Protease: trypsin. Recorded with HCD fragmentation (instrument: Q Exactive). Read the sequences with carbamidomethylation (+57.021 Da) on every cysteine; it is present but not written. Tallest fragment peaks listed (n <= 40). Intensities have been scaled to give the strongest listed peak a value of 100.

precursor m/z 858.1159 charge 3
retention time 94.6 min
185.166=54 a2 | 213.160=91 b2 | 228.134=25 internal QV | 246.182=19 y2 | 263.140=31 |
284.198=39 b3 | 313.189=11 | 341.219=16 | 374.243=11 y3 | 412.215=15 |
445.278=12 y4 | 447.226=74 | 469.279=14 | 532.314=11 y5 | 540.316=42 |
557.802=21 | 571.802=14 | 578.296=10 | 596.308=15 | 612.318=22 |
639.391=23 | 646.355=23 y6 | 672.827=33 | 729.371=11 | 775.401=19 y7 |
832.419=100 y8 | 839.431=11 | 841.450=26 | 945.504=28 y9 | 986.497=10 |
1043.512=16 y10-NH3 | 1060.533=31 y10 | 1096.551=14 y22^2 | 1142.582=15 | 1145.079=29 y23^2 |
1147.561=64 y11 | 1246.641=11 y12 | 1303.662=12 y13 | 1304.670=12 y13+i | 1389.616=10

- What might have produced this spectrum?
  VLAPPGGKDSISFGVSDLGENSAQVK (prob. 0.99)

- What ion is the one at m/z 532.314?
  mz=532.314; ion=y5; description=the last 5 residues (SAQVK), charge 1+